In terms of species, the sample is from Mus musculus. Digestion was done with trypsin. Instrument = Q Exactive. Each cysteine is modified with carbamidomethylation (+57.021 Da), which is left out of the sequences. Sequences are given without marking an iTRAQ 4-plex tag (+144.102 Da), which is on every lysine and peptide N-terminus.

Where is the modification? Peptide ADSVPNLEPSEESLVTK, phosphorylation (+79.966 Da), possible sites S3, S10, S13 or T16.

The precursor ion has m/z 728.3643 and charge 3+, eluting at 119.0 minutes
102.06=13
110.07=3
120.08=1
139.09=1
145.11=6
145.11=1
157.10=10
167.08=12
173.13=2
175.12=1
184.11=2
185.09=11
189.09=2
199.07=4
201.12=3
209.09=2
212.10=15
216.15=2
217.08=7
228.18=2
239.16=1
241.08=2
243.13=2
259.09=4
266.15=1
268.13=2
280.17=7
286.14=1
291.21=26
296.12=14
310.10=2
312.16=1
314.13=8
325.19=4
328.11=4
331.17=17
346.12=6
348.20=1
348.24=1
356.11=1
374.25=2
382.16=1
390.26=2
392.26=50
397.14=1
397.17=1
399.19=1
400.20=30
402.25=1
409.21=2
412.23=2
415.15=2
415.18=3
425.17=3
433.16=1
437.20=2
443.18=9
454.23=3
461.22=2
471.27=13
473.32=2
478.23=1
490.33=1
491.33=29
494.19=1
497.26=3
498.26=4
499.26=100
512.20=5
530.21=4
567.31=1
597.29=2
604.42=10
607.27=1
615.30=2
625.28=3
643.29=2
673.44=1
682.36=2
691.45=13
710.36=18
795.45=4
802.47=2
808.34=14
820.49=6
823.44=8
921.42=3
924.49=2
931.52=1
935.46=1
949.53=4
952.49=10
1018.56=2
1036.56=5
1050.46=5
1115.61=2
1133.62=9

The observation of b6 at 808.34, y8 at 1036.56 and y9 at 1133.62 is consistent with S3 and inconsistent with S10. y5 at 691.45, b6 at 808.34 and y9 at 1133.62: consistent with S3, not with S13. The assignment to S3 agrees with y2 at 392.26, y3 at 491.33 and b6 at 808.34, while the assignment to T16 does not. Site assignment: S3 (ADS[+79.9663]VPNLEPSEESLVTK).

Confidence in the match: 99%
Peak identities: imm. E = 102.06; tag ion = 145.11; internal PS-CO = 157.10; internal PS-H2O = 167.08; internal SL-CO = 173.13; internal PN-CO = 184.11; internal PS = 185.09; internal SE-CO = 189.09; internal SE-H2O = 199.07; internal SL = 201.12; internal PN = 212.10; b1 = 216.15; internal SE = 217.08; internal EE-H2O = 241.08; internal LE = 243.13; internal EE = 259.09; y1 = 291.21; internal EPS-H2O = 296.12; internal EPS = 314.13; internal PNL = 325.19; internal SEE-H2O = 328.11; b2 = 331.17; internal SEE = 346.12; y2-H2O = 374.25; y2 = 392.26; b3-H3PO4 = 400.20; internal SEES = 433.16; internal EPSE = 443.18; internal PNLE = 454.23; y3-H2O = 473.32; y3 = 491.33; b4-H3PO4 = 499.26; internal PSEES = 530.21; y9++ = 567.31; y4 = 604.42; internal PSEESL = 643.29; y5-H2O = 673.44; y5 = 691.45; b6-H3PO4 = 710.36; y6-H2O = 802.47; b6 = 808.34; y6 = 820.49; b7-H3PO4 = 823.44; b7 = 921.42; y7-H2O = 931.52; y7 = 949.53; b8-H3PO4 = 952.49; y8-H2O = 1018.56; y8 = 1036.56; b8 = 1050.46; y9-H2O = 1115.61; y9 = 1133.62